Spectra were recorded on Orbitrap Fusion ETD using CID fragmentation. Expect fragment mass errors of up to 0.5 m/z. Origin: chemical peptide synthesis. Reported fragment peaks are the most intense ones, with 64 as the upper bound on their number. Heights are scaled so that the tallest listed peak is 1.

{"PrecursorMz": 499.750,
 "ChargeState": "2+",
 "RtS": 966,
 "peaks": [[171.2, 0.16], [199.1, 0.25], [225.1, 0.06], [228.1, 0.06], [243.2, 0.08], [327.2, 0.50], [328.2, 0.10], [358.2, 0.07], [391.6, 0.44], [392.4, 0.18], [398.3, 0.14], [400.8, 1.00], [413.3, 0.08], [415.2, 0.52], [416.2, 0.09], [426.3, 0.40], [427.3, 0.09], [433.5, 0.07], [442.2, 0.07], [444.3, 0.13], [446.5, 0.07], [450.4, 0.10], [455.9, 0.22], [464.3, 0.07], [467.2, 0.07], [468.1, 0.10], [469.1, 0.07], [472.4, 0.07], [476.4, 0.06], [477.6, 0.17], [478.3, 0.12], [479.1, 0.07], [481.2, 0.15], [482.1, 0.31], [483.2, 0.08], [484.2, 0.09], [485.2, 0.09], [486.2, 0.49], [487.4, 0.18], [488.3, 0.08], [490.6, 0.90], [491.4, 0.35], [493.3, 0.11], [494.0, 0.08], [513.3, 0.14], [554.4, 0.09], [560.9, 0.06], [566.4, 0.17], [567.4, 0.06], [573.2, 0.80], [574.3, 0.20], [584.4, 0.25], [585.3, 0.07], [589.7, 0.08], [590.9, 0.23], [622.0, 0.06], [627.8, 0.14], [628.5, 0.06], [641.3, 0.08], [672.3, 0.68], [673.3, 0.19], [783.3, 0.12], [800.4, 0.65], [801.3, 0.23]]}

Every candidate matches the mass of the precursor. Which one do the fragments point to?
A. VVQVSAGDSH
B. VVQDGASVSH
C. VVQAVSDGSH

A
In terms of matched b and y ions, the counts are 15 for A, 8 for B and 10 for C.

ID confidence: 99%
Marked peaks:
- 400.8: y8^2
- 490.6: precursor-H2O^2
- 573.2: y6
- 672.3: y7
- 800.4: y8
- 415.2: y4
- 327.2: b3
- 486.2: y5
- 426.3: b4
- 584.4: b6
- 199.1: b2
- 801.3: y8+i
- 574.3: y6+i
- 673.3: y7+i
- 566.4: b6-H2O
- 171.2: a2
- 398.3: a4
- 513.3: b5
- 783.3: y8-NH3
- 450.4: y9^2
- 416.2: y4+i
- 427.3: b4+i
- 641.3: b7
- 243.2: y2
- 358.2: y3
- 585.3: b6+i
- 225.1: y2-H2O